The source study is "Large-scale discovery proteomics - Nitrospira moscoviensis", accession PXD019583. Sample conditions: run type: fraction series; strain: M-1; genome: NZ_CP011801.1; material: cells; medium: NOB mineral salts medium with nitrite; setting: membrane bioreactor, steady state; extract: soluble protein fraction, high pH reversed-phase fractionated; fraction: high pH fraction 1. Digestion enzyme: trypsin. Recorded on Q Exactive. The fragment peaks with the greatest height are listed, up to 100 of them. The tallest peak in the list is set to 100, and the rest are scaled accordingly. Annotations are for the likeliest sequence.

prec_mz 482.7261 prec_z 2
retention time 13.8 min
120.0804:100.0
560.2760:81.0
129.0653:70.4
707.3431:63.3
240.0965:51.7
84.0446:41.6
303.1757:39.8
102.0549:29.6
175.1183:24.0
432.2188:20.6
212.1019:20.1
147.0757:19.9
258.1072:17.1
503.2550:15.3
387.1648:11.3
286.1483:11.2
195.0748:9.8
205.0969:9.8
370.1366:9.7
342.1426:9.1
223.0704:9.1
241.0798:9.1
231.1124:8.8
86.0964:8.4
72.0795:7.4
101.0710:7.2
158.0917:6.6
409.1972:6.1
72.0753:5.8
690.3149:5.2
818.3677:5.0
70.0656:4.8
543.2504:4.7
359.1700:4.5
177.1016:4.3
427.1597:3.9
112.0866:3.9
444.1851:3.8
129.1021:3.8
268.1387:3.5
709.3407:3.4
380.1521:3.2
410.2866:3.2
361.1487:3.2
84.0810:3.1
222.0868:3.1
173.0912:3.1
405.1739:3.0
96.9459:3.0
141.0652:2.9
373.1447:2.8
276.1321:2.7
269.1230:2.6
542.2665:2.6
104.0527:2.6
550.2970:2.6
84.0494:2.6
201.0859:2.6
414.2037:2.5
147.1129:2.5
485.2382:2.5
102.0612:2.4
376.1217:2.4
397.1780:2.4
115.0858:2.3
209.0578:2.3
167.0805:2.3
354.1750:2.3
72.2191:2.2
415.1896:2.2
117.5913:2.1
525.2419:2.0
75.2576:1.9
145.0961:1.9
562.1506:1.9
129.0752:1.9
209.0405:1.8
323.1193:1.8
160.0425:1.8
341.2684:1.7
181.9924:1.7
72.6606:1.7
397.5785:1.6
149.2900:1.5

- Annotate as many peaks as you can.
  84.0446 is E-H2O immonium; 101.0710 is Q immonium; 102.0549 is a1; 112.0866 is R-NH3 immonium; 120.0804 is F immonium; 129.0653 is GA internal; 158.0917 is y1-NH3; 173.0912 is AE-CO internal; 175.1183 is y1; 177.1016 is FG-CO internal; 201.0859 is AE internal; 205.0969 is FG internal; 240.0965 is b2-H2O; 241.0798 is b2-NH3; 258.1072 is b2; 276.1321 is QF internal; 286.1483 is y2-NH3; 303.1757 is y2; 354.1750 is y6^2+; 387.1648 is b3-H2O; 405.1739 is b3; 409.1972 is y7-H2O^2+; 414.2037 is y3-H2O; 415.1896 is y3-NH3; 432.2188 is y3; 444.1851 is b4-H2O; 503.2550 is y4; 542.2665 is y5-H2O; 543.2504 is y5-NH3; 560.2760 is y5; 690.3149 is y6-NH3; 707.3431 is y6; 818.3677 is y7-NH3

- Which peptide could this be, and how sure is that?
  EQFGAEQR
Probability: 0.99
Also possible: n/a